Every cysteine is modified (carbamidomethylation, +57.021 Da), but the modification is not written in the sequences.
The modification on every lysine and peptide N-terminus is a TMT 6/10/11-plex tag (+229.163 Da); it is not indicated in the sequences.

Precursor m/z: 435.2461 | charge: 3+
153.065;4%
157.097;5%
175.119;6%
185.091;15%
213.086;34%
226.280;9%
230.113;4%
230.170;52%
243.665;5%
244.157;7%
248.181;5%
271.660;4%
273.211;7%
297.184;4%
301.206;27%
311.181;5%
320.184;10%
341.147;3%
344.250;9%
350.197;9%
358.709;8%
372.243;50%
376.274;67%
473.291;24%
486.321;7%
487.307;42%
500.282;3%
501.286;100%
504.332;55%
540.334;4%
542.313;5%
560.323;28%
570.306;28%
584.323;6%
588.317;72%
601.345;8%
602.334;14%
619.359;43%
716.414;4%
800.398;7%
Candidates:
1) AAESPDQK (prob. 99%)
Modified residues: only the fixed ones; Elemental formula: C50[13C]8H96N12[15N]2O19; Monoisotopic mass: 1302.7185 Da; Precursor error: -1.6 ppm; Intensity explained: 91%; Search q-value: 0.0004; Species: Homo sapiens; Neutral mass: 1302.716 Da
Matched peaks: 501.286: b3 | 588.317: b4 | 376.274: y1 | 504.332: y2 | 230.170: intact tag | 372.243: b2 | 619.359: y3 | 487.307: y2-NH3 | 213.086: internal PD | 570.306: b4-H2O | 560.323: a4 | 301.206: b1 | 473.291: a3 | 185.091: internal SP | 602.334: y3-NH3 | 350.197: y4-NH3++ | 344.250: a2 | 358.709: y4++ | 601.345: y3-H2O | 244.157: y2-NH3++ | 273.211: a1 | 486.321: y2-H2O | 800.398: b6 | 157.097: internal SP-CO | 716.414: y4 | 341.147: internal PDQ

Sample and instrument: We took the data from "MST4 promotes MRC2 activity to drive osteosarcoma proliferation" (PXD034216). Species of origin: Homo sapiens. Conditions of this sample: strain: SaOS-2; material: osteosarcoma cells; tmt mix: MST4 overexpression and empty vector control, three replicates each. Enzyme used for proteolysis: trypsin. Instrument: Orbitrap Fusion; fragmentation: HCD.